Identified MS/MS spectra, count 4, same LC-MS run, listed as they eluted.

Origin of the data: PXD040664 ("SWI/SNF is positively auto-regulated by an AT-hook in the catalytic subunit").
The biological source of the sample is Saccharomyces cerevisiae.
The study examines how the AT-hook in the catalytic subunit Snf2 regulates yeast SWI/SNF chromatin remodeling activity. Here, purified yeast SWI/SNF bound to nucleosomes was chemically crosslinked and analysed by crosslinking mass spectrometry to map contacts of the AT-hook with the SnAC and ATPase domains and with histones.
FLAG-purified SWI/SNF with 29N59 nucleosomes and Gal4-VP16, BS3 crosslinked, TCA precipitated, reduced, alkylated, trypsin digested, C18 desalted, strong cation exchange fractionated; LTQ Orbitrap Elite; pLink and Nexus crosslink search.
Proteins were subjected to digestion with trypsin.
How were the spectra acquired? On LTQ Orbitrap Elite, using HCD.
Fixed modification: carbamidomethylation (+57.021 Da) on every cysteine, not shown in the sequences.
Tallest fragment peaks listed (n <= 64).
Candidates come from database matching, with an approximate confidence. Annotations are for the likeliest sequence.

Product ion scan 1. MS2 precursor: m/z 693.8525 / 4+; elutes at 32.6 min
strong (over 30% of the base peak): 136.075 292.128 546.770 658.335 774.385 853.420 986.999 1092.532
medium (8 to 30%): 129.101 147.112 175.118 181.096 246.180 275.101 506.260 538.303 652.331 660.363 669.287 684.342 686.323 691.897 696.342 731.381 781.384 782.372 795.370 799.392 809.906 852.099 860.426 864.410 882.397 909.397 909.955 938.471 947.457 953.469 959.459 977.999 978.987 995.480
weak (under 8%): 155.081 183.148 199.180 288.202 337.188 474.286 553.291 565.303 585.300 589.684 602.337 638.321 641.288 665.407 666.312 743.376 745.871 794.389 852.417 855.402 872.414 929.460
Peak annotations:
129.101  y1-H2O
147.112  y1
155.081  internal PG
246.180  y2
658.335  y19+++
669.287  b8-NH3
696.342  y12++
745.871  y13++
774.385  y14++
781.384  b9-H2O
782.372  b9-NH3
799.392  b9
809.906  y15++
853.420  y16++
909.955  y17++
929.460  y18-H2O++
938.471  y18++
953.469  b11
977.999  y19-H2O++
986.999  y19++
Peptide call: GAVGNSEAIPGLSAGVNNDNTKESKDVK via the M+1 peak [90%]
Neutral mass: 2771.381 Da (M+1 peak)

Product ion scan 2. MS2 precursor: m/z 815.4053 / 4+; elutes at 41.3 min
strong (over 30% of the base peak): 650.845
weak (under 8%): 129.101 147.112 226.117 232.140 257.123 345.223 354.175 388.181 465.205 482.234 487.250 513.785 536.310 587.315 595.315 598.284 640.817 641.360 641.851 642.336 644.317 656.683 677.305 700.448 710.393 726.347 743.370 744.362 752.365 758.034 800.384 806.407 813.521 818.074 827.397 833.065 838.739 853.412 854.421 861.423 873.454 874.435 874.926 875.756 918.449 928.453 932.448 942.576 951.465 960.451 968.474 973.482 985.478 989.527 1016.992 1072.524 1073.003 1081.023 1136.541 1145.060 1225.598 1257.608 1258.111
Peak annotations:
129.101  y1-H2O
147.112  y1
354.175  internal QQP
388.181  b4
482.234  internal QQPQ
487.250  b5
595.315  internal PQQQL
598.284  b6-NH3
710.393  y5
726.347  b7-NH3
743.370  b7
838.739  y20+++
873.454  y6
874.435  y13++
928.453  y15-CH4SO++
951.465  b9-NH3
960.451  y15++
968.474  b9
1016.992  y16++
1072.524  y17-NH3++
1081.023  y17++
1136.541  y18-NH3++
1145.060  y18++
1257.608  y20++
1258.111  y20++ isotope
Peptide call: VSSNVQQPQQQLGDM(+15.99)ENNLEKYPFRYK via the M+2 peak [90%]
Neutral mass: 3257.592 Da (M+2 peak)

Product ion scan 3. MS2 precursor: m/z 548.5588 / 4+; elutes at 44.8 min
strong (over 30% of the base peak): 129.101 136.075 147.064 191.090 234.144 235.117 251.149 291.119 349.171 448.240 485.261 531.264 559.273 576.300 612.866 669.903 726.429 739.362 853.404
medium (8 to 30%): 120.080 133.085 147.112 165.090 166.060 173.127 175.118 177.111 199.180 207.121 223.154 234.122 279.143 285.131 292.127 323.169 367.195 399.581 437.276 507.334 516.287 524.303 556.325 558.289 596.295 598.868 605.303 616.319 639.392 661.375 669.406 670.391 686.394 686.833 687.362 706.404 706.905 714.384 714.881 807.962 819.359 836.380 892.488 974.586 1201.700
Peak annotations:
120.080  F immonium
129.101  y1-H2O
136.075  Y immonium
147.112  y1
223.154  a2
234.144  y2
251.149  b2
292.127  internal YQ
349.171  y3
448.240  y4
556.325  b9++
558.289  y5-H2O
559.273  y5-NH3
576.300  y5
612.866  b10++
639.392  b5
669.406  b11++
669.903  b11++ isotope
726.429  b12++
739.362  y6
807.962  b13++
836.380  y7-NH3
853.404  y7
Peptide call: LHKFLTKWGLINYQVDSK via the M+1 peak [99%]
Neutral mass: 2190.206 Da (M+1 peak)

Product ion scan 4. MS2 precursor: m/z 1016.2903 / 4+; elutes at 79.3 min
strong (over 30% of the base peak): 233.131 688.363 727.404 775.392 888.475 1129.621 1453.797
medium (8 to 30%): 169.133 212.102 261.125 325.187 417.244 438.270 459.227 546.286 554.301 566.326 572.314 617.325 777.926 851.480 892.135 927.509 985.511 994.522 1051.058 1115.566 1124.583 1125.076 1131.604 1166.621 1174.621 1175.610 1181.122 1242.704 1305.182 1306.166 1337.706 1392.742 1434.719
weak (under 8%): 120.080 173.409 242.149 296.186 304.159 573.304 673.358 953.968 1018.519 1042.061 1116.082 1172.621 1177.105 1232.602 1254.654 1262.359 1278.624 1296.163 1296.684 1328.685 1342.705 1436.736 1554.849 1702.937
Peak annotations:
120.080  F immonium
212.102  internal PN
242.149  internal LQ
304.159  y2
325.187  internal PNL
417.244  y3
438.270  internal PNLL
546.286  y4
566.326  internal PNLLQ
617.325  y5
688.363  y6
727.404  y13++
775.392  y7
777.926  y14++
888.475  y8
1129.621  y10
1242.704  y11
1342.705  b12
1453.797  y13
1554.849  y14
Peptide call: SRMLPTITLDDVYRPAAESKIFTPNLLQISAAELER via the M+3 peak [90%]
Neutral mass: 4061.132 Da (M+3 peak)